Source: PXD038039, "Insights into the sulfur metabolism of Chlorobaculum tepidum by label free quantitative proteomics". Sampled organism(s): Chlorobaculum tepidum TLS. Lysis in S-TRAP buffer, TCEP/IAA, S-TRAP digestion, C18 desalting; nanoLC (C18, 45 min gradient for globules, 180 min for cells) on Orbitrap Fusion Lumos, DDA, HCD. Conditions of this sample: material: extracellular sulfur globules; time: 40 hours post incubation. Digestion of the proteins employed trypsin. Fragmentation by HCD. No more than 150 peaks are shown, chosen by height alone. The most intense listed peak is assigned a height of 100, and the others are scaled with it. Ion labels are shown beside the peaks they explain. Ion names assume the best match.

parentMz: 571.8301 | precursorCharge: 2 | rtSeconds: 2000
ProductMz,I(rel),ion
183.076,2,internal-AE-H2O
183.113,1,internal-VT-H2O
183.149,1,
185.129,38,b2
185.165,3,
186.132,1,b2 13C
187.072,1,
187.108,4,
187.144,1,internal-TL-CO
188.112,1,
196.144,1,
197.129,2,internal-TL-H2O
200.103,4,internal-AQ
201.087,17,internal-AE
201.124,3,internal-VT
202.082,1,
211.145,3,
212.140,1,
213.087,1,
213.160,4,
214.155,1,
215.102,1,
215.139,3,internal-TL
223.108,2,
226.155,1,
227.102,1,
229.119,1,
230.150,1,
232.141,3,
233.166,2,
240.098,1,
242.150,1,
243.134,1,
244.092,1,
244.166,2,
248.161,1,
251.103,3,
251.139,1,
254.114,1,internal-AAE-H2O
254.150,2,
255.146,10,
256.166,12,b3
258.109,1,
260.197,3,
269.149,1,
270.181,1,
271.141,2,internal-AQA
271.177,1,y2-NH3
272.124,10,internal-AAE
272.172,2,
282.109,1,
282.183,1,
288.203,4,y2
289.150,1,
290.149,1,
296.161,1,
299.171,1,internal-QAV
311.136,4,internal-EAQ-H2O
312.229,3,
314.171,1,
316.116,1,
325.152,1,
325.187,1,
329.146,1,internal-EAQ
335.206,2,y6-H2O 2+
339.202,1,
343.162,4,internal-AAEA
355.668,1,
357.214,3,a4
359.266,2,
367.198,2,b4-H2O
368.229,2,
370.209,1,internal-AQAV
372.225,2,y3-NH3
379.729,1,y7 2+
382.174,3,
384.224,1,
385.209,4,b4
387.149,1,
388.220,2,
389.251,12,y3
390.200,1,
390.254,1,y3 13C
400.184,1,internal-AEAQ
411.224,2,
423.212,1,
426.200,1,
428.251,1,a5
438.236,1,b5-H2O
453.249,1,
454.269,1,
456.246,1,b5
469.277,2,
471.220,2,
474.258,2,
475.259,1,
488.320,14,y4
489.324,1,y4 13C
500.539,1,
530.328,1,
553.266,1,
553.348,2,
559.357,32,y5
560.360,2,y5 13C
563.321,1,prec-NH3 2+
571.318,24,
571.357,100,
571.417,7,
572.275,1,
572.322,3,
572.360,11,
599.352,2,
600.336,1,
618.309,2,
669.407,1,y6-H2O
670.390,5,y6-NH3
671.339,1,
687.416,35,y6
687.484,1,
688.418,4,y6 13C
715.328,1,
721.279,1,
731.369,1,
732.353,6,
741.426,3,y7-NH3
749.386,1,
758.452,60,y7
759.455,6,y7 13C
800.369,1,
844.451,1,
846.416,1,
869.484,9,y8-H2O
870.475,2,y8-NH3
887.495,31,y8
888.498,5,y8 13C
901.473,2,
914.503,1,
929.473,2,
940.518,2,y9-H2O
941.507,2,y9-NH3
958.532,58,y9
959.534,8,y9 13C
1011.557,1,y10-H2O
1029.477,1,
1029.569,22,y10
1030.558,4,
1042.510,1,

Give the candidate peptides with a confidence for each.
LAAEAQAVTLR
Probability: 0.99
Close rivals: nothing close

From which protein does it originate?
ThiH protein (thiH, Q8KEJ2), residues 32 to 42.

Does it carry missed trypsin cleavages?
None.

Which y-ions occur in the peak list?
y2, y3, y4, y5, y6, y7, y8, y9 and y10.